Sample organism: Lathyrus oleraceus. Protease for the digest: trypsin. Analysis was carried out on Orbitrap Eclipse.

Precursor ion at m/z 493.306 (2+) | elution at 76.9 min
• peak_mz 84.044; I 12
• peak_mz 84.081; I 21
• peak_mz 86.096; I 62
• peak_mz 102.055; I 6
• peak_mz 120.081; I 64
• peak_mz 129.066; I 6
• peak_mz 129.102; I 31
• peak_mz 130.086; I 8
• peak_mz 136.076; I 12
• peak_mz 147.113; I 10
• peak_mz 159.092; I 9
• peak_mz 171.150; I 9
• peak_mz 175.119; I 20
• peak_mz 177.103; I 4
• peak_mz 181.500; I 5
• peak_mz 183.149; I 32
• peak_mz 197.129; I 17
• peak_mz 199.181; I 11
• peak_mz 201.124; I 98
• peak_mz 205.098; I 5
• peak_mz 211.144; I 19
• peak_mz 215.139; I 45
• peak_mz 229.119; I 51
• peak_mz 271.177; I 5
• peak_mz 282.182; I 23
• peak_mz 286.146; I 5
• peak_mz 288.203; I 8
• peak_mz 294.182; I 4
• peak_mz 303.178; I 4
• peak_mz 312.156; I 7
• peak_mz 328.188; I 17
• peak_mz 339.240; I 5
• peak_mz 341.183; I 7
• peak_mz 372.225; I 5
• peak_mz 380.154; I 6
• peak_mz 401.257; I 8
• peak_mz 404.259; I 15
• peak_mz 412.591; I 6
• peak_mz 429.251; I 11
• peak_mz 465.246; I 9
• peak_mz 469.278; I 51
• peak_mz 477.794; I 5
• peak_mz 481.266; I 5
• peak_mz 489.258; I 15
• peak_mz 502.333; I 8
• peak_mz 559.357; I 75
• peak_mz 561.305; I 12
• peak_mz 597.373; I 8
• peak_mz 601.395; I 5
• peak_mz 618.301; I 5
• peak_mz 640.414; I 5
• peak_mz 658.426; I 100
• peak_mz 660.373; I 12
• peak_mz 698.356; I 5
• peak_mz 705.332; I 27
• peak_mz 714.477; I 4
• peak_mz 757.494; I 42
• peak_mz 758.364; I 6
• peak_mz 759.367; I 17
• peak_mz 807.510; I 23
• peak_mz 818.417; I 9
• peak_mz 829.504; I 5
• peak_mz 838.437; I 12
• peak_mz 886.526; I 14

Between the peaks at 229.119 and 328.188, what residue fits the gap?
gap=99.069; residue=valine (V); residue mass=99.068

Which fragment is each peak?
175.12 -> y1, 288.20 -> y2, 502.33 -> y4, 559.36 -> y5, 658.43 -> y6, 757.49 -> y7, 229.12 -> b2, 328.19 -> b3, 271.18 -> y2-NH3, 640.41 -> y6-H2O, 201.12 -> a2, 197.13 -> internal TL-H2O, 215.14 -> internal TL, 86.10 -> imm. L/I

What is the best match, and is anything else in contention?
DLVVGTLIR - near certain

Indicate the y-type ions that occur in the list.
y1, y2, y4, y5, y6 and y7.

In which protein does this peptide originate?
Pentatricopeptide repeat-containing protein (KIW84_066295, A0A9D5A8F1, Pisum sativum), residues 140 to 148.

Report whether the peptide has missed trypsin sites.
There are none.

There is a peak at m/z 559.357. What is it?
m/z 559.357 = y5; the last 5 residues (GTLIR), charge 1+.